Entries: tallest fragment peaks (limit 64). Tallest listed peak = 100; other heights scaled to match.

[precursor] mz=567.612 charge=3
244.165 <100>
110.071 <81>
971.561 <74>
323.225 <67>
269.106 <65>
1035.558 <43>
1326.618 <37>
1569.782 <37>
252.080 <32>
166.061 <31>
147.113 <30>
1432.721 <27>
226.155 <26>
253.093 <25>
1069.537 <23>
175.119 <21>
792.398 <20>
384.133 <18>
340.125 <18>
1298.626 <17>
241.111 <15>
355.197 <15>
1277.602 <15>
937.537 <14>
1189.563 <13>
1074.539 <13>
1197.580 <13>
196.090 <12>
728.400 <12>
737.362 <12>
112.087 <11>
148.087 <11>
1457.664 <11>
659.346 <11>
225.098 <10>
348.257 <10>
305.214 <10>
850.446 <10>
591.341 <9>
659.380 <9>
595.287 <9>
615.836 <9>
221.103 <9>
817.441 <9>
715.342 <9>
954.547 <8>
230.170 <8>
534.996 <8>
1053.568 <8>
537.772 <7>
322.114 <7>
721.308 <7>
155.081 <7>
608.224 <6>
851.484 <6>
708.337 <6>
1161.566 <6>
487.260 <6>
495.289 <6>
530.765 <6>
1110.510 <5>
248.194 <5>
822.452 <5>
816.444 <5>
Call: MHDSHLSSEEPK(+304.21)
P(correct): 0.99
PTMs: a TMTpro tag on K12
Molecular formula: C65[13C]7H114N18[15N]2O25S
Backbone bonds with an ion: 6 of 11
Measured neutral mass: 1699.814 Da
Fragment ions:
110.07  imm H
241.11  a2
269.11  b2
305.21  whole tag
322.11  HDS-H2O internal
340.13  HDS internal
384.13  b3
608.22  b5
615.84  y8++
659.35  y9++
721.31  b6
1432.72  y10
1569.78  y11

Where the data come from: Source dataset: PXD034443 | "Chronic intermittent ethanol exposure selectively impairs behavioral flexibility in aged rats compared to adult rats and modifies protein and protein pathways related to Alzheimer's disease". The sample material stems from Rattus norvegicus. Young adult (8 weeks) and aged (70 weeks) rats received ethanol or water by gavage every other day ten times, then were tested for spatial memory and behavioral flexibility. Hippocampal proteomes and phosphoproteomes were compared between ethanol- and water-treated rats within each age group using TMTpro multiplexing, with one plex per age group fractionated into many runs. Sample conditions: material: hippocampus; time: aged (70 weeks old at start); extract: phosphopeptide enrichment; tmt mix: ethanol gavage and water gavage rats; fraction: 4. The sample was digested using trypsin. Acquisition instrument: Q Exactive HF.